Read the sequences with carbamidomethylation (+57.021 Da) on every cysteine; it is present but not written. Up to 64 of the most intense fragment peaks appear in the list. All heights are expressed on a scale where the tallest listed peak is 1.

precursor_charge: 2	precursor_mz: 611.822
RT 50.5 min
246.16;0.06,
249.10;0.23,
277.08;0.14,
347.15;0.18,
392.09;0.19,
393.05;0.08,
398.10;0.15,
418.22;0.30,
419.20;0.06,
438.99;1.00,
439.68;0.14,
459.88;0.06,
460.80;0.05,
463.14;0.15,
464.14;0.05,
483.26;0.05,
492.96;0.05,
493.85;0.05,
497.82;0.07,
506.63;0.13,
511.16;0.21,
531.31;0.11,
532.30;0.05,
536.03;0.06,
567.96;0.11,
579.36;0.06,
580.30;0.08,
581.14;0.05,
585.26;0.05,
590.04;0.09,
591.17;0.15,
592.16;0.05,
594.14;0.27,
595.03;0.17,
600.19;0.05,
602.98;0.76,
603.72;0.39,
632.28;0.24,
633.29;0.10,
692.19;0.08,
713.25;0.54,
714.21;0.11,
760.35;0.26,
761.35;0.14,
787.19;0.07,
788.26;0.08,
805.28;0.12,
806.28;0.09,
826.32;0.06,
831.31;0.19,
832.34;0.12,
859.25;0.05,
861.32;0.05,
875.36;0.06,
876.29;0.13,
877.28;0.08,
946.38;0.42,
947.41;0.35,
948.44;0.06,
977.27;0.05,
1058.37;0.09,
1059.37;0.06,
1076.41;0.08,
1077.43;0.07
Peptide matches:
  M(+31.99)LDAQTIATVK, probability 90%
Theoretical neutral mass: 1221.6275 Da
Intensity explained: 54%
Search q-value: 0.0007
Protein: Flavohemoprotein (hmp, Q7ABK6)
Protein positions: 1-11
Residues whose order the peaks leave open: M1-L2
Ion assignments: 246.16: y2 | 249.10: a2 | 277.08: b2 | 347.15: y3 | 392.09: b3 | 418.22: y4 | 419.20: y4 iso1 | 463.14: b4 | 464.14: b4 iso1 | 531.31: y5 | 591.17: b5 | 592.16: b5 iso1 | 602.98: precursor-H2O²⁺ | 603.72: precursor-NH3²⁺ | 632.28: y6 | 633.29: y6 iso1 | 692.19: b6 | 760.35: y7 | 761.35: y7 iso1 | 787.19: b7-H2O | 788.26: b7-NH3 | 805.28: b7 | 831.31: y8 | 832.34: y8 iso1 | 859.25: b8-NH3 | 876.29: b8 | 877.28: b8 iso1 | 946.38: y9 | 977.27: b9 | 1058.37: b10-H2O | 1076.41: b10 | 1077.43: b10 iso1

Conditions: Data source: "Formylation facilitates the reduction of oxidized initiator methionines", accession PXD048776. In terms of species, the sample is from Escherichia coli. Sample details: method: C18 nanoLC, Orbitrap Fusion Lumos, positive mode, DDA CID. Enzymatic digestion was performed using trypsin. MS2 fragmentation method: CID. The fragment scans are low resolution (about ±0.5 m/z).